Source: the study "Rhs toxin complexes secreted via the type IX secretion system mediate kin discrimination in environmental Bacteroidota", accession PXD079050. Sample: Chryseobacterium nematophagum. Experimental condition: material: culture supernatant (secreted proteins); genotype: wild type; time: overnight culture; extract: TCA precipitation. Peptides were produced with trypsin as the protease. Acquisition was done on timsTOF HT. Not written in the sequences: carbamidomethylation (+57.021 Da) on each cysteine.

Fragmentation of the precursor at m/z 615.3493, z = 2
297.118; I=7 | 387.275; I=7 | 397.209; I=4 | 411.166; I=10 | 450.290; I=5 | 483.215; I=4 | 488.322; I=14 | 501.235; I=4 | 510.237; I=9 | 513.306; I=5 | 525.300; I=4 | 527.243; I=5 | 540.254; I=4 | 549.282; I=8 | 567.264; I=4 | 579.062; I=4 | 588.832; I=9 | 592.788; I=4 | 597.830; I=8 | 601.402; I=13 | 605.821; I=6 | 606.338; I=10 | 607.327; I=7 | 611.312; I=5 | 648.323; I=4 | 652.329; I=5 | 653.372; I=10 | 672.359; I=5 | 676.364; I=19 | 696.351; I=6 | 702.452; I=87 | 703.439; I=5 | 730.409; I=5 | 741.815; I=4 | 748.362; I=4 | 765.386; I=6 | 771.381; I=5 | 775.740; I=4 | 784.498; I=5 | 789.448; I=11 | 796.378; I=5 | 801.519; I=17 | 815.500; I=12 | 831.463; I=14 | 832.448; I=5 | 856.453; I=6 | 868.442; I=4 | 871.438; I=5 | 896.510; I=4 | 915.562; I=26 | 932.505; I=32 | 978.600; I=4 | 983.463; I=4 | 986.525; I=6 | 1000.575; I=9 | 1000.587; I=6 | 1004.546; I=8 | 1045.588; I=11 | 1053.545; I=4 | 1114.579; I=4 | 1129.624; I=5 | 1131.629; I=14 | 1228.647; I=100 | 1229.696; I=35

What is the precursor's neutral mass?
M = (m/z − 1.00728) × 2 = 1228.684 Da.

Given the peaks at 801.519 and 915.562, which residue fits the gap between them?
The distance between the peaks is 114.043, which fits the residue mass of asparagine (N), 114.043.

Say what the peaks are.
702.452 [y6], 915.562 [y8], 801.519 [y7], 488.322 [y4], 601.402 [y5], 606.338 [p-18(2+)], 411.166 [b4-18], 510.237 [b5-18], 387.275 [y3], 297.118 [b3-18], 513.306 [y9-18(2+)], 784.498 [y7-17]

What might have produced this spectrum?
1) EGQNVTLTVLR (confidence 99%)

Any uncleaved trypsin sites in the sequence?
No, none.

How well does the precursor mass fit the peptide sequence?
The m/z calculates to 615.3461, so the error is +5.3 ppm.